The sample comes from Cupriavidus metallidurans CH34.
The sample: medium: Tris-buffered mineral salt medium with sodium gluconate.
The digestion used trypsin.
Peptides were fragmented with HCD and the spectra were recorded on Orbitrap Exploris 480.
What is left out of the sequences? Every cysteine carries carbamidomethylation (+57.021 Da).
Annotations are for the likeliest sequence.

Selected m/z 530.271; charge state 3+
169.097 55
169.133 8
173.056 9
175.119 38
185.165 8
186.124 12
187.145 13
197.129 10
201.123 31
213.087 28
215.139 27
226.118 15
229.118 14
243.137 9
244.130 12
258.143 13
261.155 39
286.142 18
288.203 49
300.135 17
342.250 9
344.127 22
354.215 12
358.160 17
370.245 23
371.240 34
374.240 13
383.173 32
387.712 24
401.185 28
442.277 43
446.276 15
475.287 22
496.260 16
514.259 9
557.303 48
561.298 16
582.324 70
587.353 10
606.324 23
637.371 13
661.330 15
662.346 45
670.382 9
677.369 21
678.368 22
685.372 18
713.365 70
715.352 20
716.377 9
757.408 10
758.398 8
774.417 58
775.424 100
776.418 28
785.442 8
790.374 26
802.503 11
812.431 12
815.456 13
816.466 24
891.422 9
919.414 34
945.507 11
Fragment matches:
* 175.119 = y1
* 186.124 = y3^2+
* 201.123 = a2
* 229.118 = b2
* 354.215 = y3-NH3
* 358.160 = internal ELD
* 371.240 = y3
* 442.277 = y4
* 557.303 = y5
* 661.330 = b5
* 670.382 = y6
* 790.374 = b6
* 891.422 = a7
* 919.414 = b7
ID: DLRFEEELDAPVR (high, 99%)
Mods: none
Elemental formula: C69H109N19O24
Share of listed intensity explained: 23%
Organism: Cupriavidus metallidurans
Precursor neutral mass: 1587.791 Da
Another precursor seems to contribute: KAGLPDMVPAMTINK (3+), giving y2 261.155, b4 370.245, y3 374.240, y4 475.287, b6 582.324, y5 606.324, y6 677.369, b7 713.365, y7 774.417, b8 812.431